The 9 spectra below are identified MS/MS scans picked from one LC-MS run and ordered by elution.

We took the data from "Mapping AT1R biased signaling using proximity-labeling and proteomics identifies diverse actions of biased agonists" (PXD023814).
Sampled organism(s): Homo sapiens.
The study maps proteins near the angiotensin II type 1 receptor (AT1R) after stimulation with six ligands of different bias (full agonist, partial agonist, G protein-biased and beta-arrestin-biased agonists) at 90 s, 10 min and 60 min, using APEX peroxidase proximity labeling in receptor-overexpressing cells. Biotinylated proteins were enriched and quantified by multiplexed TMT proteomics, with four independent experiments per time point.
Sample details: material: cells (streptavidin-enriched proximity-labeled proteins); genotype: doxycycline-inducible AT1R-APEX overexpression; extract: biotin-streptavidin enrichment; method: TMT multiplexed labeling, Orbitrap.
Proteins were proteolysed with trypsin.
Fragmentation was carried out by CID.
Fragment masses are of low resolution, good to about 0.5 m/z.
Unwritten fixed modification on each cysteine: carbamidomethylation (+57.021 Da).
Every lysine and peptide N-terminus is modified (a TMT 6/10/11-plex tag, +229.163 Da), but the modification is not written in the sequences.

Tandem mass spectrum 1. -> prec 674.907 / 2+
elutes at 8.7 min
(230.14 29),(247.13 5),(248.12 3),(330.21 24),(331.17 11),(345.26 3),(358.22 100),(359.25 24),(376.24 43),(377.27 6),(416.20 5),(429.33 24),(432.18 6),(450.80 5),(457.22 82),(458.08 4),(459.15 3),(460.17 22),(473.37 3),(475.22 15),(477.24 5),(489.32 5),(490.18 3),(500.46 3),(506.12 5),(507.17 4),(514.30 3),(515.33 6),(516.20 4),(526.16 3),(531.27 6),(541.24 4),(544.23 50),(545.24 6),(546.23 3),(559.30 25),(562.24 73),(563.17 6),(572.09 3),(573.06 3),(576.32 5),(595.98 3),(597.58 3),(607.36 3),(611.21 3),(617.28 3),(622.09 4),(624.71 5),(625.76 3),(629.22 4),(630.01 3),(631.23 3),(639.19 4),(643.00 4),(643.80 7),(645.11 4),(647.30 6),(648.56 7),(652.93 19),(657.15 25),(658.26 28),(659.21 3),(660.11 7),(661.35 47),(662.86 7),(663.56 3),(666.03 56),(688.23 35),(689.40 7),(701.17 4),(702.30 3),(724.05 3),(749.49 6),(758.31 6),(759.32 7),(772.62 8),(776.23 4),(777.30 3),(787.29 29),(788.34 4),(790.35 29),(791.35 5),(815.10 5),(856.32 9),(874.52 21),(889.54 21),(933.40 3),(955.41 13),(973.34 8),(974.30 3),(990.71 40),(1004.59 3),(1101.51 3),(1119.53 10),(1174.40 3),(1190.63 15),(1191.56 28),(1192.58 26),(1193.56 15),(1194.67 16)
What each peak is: 376.24 (y1) | 475.22 (y2) | 562.24 (y3) | 661.35 (y4) | 790.35 (y5) | 889.54 (y6) | 990.71 (y7) | 460.17 (b2) | 559.30 (b3) | 688.23 (b4) | 787.29 (b5) | 874.52 (b6) | 358.22 (y1-H2O) | 457.22 (y2-H2O) | 541.24 (b3-H2O) | 856.32 (b6-H2O) | 955.41 (b7-H2O) | 432.18 (a2) | 531.27 (a3) | 666.03 (prec-H2O^2) | 377.27 (y1 isotope) | 458.08 (y2-H2O isotope) | 563.17 (y3 isotope) | 689.40 (b4 isotope) | 788.34 (b5 isotope) | 791.35 (y5 isotope)
Rank 1: ETVEVSVK (firm)
Modified residues: only the fixed ones; Molecular formula: C54[13C]8H107N11[15N]2O19; Theoretical neutral mass: 1347.8015 Da; Cleavages seen: 7 of 7; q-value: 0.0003; From protein: Zinc transporter ZIP10 (SLC39A10, Q9ULF5); Location: 158-165; Organism: Homo sapiens

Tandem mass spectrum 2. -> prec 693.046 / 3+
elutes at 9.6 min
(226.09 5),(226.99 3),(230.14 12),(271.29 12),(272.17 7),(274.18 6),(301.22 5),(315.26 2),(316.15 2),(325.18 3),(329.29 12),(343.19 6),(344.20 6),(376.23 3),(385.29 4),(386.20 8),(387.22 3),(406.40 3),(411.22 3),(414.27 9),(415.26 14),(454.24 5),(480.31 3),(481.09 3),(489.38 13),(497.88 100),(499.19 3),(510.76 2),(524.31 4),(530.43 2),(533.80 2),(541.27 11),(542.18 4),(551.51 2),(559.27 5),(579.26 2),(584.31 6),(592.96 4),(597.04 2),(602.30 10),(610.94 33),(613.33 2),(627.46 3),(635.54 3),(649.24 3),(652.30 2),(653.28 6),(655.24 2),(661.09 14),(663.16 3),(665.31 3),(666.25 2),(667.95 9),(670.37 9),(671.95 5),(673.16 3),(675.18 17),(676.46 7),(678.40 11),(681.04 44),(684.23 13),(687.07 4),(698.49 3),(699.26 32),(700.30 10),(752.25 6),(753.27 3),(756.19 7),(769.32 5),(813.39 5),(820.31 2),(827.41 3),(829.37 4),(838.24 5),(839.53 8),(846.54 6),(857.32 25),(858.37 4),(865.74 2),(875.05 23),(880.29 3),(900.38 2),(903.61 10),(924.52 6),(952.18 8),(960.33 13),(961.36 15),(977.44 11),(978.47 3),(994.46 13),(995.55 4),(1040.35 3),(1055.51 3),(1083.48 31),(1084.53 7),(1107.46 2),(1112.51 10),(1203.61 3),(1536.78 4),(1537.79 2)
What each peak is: 541.27 (y4) | 271.29 (y4^2) | 670.37 (y5) | 994.46 (y8) | 497.88 (y8^2) | 610.94 (y10^2) | 661.09 (y11^2) | 846.54 (y15^2) | 875.05 (y16^2) | 329.29 (b1) | 386.20 (b2) | 584.31 (b4) | 699.26 (b5) | 857.32 (b7) | 1083.48 (b9) | 1536.78 (b13) | 903.61 (b15^2) | 977.44 (y8-NH3) | 681.04 (y12-H2O^2) | 301.22 (a1) | 829.37 (a7) | 602.30 (y10-NH3^2 or y10-H2O^2) | 387.22 (b2 isotope) | 700.30 (b5 isotope) | 858.37 (b7 isotope) | 978.47 (y8-NH3 isotope) | 995.55 (y8 isotope) | 1084.53 (b9 isotope) | 1537.79 (b13 isotope)
Rank 1: VGPTDGTPEPQVELRPR (firm)
Modified residues: only the fixed ones; Molecular formula: C87[13C]4H150N25[15N]O29; Theoretical neutral mass: 2076.1167 Da; Cleavages seen: 10 of 16; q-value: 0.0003; From protein: Piezo-type mechanosensitive ion channel component 1 (PIEZO1, Q92508); Location: 1848-1864; Organism: Homo sapiens

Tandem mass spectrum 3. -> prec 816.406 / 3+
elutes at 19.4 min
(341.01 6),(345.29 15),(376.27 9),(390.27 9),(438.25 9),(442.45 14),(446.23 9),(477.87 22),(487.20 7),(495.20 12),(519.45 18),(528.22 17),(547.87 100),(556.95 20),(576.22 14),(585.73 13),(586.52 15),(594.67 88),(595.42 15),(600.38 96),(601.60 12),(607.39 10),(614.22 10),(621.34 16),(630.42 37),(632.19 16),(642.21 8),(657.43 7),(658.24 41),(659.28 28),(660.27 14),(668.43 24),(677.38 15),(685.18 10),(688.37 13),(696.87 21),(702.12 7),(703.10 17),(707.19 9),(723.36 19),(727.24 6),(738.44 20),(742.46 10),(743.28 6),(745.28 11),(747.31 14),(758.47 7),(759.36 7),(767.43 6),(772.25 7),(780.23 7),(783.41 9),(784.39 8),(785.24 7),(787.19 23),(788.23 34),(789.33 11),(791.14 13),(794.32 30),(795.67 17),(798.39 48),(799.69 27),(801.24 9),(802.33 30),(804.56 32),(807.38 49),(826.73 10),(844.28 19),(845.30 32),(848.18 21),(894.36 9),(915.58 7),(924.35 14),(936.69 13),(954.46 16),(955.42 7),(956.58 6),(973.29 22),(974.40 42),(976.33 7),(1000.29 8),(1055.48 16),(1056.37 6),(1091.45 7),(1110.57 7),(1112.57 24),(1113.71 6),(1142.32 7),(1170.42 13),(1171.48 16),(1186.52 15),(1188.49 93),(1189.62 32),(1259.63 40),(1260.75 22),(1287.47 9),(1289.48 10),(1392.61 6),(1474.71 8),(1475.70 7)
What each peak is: 390.27 (y3) | 576.22 (y5) | 677.38 (y6) | 976.33 (y9) | 1091.45 (y10) | 1188.49 (y11) | 594.67 (y11^2) | 668.43 (y12^2) | 1392.61 (y13) | 696.87 (y13^2) | 747.31 (y14^2) | 924.35 (y18^2) | 487.20 (b3) | 600.38 (b4) | 954.46 (b8) | 1055.48 (b9) | 1112.57 (b10) | 1259.63 (b11) | 630.42 (b11^2) | 936.69 (b17^2) | 1171.48 (y11-NH3) | 738.44 (y14-H2O^2) | 621.34 (b11-H2O^2) | 955.42 (b8 isotope) | 1056.37 (b9 isotope) | 1113.71 (b10 isotope) | 1189.62 (y11 isotope) | 1260.75 (b11 isotope)
Rank 1: GSLIPEGATGFPDQGNTGENTR (firm)
Modified residues: only the fixed ones; Molecular formula: C100[13C]4H164N29[15N]O38; Theoretical neutral mass: 2446.1927 Da; Cleavages seen: 11 of 21; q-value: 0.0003; From protein: Dedicator of cytokinesis protein 11 (DOCK11, Q5JSL3); Location: 1239-1260; Organism: Homo sapiens

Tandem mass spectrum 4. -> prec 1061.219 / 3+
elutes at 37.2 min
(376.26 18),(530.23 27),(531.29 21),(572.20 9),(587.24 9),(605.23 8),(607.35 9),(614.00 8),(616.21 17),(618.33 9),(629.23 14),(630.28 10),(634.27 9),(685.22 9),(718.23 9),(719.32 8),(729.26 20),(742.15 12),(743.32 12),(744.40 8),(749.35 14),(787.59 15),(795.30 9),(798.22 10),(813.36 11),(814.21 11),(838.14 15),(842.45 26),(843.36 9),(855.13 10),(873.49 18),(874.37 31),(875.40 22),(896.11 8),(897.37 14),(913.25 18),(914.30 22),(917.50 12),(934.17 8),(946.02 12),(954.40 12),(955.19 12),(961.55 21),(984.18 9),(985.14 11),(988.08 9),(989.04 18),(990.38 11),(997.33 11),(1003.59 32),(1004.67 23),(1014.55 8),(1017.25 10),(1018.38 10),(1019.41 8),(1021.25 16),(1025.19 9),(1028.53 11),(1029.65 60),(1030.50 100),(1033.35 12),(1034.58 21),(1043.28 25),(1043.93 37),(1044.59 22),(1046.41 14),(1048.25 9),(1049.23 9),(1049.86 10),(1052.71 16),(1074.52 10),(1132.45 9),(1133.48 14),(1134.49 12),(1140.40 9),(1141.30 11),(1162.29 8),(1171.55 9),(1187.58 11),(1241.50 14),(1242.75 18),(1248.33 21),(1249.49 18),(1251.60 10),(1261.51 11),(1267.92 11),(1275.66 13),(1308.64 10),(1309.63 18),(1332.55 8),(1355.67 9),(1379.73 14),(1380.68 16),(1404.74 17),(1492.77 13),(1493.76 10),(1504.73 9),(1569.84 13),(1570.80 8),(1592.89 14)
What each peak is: 587.24 (y5) | 1003.59 (y9) | 1140.40 (y10) | 1569.84 (y14) | 954.40 (y18^2) | 616.21 (b4) | 729.26 (b5) | 842.45 (b6) | 1187.58 (b9) | 1133.48 (b20^2) | 1162.29 (y22-NH3^2) | 1241.50 (y11 or b22^2) | 843.36 (b6 isotope) | 1004.67 (y9 isotope) | 1570.80 (y14 isotope)
Rank 1: GTEVILACNSGPALNDVTHSESLIVAER (firm)
Modified residues: only the fixed ones; Molecular formula: C132[13C]4H226N37[15N]O47S; Theoretical neutral mass: 3180.6288 Da; Cleavages seen: 10 of 27; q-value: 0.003; From protein: 4'-phosphopantetheine phosphatase (PANK4, Q9NVE7); Location: 644-671; Organism: Homo sapiens

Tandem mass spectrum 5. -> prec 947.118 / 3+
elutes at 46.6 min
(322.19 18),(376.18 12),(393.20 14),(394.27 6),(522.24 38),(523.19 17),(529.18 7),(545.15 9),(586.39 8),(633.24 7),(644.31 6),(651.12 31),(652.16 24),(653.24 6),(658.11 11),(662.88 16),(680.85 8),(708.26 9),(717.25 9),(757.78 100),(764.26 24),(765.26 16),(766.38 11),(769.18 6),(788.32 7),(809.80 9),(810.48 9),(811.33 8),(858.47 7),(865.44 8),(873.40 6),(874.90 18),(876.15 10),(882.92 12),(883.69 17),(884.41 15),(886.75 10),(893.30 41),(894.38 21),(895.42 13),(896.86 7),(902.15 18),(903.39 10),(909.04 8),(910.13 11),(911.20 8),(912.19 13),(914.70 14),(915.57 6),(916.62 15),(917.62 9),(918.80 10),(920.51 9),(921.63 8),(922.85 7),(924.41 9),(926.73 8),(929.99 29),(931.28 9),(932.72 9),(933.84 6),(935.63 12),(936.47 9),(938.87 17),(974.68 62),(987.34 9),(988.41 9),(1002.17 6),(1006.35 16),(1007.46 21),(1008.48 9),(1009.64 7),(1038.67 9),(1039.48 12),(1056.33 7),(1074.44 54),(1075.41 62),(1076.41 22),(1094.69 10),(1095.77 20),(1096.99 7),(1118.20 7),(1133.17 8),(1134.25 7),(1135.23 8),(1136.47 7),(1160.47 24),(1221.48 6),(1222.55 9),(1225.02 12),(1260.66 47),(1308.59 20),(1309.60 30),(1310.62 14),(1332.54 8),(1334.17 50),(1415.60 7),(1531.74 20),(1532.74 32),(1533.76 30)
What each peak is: 322.19 (y2) | 393.20 (y3) | 522.24 (y4) | 651.12 (y5) | 764.26 (y6) | 893.30 (y7) | 1006.35 (y8) | 1221.48 (y10) | 1308.59 (y11) | 883.69 (y15^2) | 529.18 (b2) | 644.31 (b3) | 1074.44 (b7) | 1531.74 (b11) | 809.80 (b12^2) | 1038.67 (b16^2) | 376.18 (y3-NH3) | 633.24 (y5-H2O) | 884.41 (b5-H2O) | 1056.33 (b7-H2O) | 523.19 (y4 isotope) | 894.38 (y7 isotope)
Rank 1: WIDEEGDPCTVSSQLELEEAFR (firm)
Modified residues: only the fixed ones; Molecular formula: C120[13C]4H188N29[15N]O44S; Theoretical neutral mass: 2838.3221 Da; Cleavages seen: 12 of 21; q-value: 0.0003; From protein: Protein kinase C iota type (PRKCI, P41743); Location: 70-91; Organism: Homo sapiens

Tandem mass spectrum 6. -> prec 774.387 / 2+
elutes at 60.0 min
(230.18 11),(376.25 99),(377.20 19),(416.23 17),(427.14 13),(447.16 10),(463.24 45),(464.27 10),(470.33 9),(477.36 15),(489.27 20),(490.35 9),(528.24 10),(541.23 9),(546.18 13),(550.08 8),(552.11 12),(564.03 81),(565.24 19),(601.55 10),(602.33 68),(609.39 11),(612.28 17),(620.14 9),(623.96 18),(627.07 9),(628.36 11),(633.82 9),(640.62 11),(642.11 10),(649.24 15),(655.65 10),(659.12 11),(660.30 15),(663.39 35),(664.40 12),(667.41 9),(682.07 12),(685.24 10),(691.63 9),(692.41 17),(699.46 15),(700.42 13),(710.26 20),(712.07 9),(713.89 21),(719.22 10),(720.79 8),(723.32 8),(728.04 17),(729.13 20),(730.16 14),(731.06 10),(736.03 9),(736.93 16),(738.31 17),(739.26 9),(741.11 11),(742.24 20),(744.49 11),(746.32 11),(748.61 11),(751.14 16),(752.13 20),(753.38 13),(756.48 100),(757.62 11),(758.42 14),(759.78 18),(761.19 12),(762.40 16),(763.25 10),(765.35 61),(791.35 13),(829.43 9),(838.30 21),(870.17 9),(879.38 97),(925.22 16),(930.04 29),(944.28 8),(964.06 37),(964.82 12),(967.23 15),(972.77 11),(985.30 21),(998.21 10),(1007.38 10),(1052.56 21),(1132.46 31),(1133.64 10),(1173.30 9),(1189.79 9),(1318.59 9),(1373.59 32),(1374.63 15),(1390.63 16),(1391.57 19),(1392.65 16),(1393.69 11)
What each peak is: 550.08 (y4) | 838.30 (y6) | 985.30 (y7) | 1132.46 (y8) | 416.23 (b1) | 1373.59 (b8) | 710.26 (y5 or b3) | 765.35 (prec-H2O^2) | 1133.64 (y8 isotope) | 1374.63 (b8 isotope)
Rank 1: WFFQCFLDR (good)
Modified residues: only the fixed ones; Molecular formula: C72[13C]4H103N16[15N]O16S; Theoretical neutral mass: 1546.7594 Da; Cleavages seen: 5 of 8; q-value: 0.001; From protein: USP6 N-terminal-like protein (USP6NL, Q92738); Location: 267-275; Organism: Homo sapiens

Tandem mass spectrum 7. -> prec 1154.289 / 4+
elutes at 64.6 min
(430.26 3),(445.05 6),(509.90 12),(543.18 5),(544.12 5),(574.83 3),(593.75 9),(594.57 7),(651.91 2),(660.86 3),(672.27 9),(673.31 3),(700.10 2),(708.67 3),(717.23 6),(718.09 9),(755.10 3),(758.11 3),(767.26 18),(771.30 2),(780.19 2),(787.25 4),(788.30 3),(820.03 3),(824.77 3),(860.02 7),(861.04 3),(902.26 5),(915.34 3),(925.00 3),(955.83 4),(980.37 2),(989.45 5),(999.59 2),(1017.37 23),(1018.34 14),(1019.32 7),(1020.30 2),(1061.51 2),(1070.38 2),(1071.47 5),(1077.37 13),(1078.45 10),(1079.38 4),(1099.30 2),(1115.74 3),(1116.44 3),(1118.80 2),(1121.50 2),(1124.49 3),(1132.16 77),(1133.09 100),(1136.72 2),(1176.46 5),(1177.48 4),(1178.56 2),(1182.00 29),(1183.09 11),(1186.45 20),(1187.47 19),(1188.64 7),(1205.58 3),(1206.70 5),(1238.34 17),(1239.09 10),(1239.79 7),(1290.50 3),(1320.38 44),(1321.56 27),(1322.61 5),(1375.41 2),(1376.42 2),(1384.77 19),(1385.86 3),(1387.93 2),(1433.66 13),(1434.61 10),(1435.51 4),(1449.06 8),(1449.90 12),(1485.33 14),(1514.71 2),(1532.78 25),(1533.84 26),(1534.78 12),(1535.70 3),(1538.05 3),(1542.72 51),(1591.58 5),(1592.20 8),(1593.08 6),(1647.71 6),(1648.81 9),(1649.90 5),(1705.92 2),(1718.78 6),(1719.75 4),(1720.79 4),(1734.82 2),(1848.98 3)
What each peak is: 509.90 (y10^2) | 1186.45 (y12) | 593.75 (y12^2) | 1132.16 (y21^2) | 1182.00 (y22^2) | 430.26 (b2) | 543.18 (b3) | 672.27 (b4) | 787.25 (b5) | 902.26 (b6) | 1017.37 (b7) | 1205.58 (b9) | 1320.38 (b10) | 1433.66 (b11) | 1718.78 (b14) | 1514.71 (b12-H2O) | 1238.34 (y23^2 or y34^3) | 1532.78 (b12 or y28-H2O^2) | 673.31 (b4 isotope) | 1321.56 (b10 isotope) | 1434.61 (b11 isotope) | 1719.75 (b14 isotope)
Rank 1: SLLEDDDMGDLVDAEEYLVPQQGFFCPDPAPGAGGMVHHR (firm)
Modified residues: only the fixed ones; Molecular formula: C198[13C]4H302N51[15N]O66S3; Theoretical neutral mass: 4613.1140 Da; Cleavages seen: 14 of 39; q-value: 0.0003; From protein: Receptor tyrosine-protein kinase erbB-2 (ERBB2, P04626); Location: 1007-1046; Organism: Homo sapiens

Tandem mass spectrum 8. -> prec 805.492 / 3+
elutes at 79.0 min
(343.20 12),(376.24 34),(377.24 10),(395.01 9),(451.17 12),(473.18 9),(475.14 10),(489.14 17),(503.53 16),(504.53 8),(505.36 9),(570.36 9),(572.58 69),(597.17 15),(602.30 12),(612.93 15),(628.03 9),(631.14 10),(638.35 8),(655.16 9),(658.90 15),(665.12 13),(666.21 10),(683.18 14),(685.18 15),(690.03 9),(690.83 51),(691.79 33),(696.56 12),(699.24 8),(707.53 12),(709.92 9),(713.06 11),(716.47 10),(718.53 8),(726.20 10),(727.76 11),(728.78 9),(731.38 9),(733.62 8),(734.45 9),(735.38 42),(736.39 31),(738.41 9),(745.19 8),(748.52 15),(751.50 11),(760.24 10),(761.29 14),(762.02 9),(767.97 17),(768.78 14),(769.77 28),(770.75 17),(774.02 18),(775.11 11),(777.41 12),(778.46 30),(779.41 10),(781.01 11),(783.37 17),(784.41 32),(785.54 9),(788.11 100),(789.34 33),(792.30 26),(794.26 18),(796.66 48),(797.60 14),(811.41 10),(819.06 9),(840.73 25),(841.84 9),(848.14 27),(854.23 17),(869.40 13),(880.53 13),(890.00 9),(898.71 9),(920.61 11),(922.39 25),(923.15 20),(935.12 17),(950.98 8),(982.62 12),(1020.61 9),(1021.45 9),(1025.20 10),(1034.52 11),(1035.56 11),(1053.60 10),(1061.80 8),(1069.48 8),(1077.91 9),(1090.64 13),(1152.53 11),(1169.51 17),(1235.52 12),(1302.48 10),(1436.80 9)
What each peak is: 376.24 (y1) | 475.14 (y2) | 572.58 (y3) | 735.38 (y4) | 1034.52 (y6) | 638.35 (y8^2) | 774.02 (y11^2) | 343.20 (b1) | 811.41 (b5) | 570.36 (b9^2) | 690.83 (b11^2) | 784.41 (b12^2) | 840.73 (b13^2) | 377.24 (y1 isotope)
Rank 1: LLQQVGTVAQLWIYPVK (good)
Modified residues: only the fixed ones; Molecular formula: C110[13C]8H190N24[15N]2O27; Theoretical neutral mass: 2413.4503 Da; Cleavages seen: 10 of 16; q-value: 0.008; From protein: Mitochondrial amidoxime-reducing component 1 (MTARC1, Q5VT66); Location: 51-67; Organism: Homo sapiens

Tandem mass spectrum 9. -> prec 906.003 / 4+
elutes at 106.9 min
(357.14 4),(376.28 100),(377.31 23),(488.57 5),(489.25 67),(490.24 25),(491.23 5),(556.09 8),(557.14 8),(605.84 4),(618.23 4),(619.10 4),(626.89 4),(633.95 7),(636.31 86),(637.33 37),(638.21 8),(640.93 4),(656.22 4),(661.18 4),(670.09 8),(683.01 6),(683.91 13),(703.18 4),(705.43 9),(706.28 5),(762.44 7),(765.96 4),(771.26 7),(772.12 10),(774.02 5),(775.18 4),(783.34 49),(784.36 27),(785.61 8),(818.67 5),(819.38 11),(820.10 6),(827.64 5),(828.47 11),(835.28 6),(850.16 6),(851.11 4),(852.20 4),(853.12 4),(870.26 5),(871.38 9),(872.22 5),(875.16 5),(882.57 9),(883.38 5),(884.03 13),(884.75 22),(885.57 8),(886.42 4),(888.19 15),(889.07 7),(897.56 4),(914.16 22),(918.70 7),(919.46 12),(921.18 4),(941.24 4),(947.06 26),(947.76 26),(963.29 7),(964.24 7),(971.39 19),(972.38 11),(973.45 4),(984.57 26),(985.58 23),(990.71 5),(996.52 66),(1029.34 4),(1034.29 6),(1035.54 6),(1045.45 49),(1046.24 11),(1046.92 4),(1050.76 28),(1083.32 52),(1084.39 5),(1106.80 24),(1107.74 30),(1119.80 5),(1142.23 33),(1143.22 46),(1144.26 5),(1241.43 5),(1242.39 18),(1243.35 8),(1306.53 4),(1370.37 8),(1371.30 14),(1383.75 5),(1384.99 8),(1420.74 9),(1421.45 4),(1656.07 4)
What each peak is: 376.28 (y1) | 489.25 (y2) | 636.31 (y3) | 783.34 (y4) | 882.57 (y5) | 605.84 (y8^2) | 670.09 (y9^2) | 705.43 (y10^2) | 884.03 (y13^2) | 557.14 (b3) | 656.22 (b4) | 971.39 (b7) | 1383.75 (b11) | 871.38 (b15^2) | 984.57 (b17^2) | 1106.80 (b19^2) | 1142.23 (b20^2) | 1370.37 (b24^2) | 819.38 (b14-H2O^2 or b14-NH3^2) | 377.31 (y1 isotope) | 490.24 (y2 isotope) | 637.33 (y3 isotope) | 784.36 (y4 isotope) | 883.38 (y5 isotope) | 972.38 (b7 isotope)
Rank 1: EPTVDISPDTVGTLSLIMLAQAQEVFFLK (firm)
Modified residues: only the fixed ones; Molecular formula: C160[13C]8H272N34[15N]2O49S; Theoretical neutral mass: 3619.9829 Da; Cleavages seen: 15 of 28; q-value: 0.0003; From protein: Programmed cell death 6-interacting protein (PDCD6IP, Q8WUM4); Location: 174-202; Organism: Homo sapiens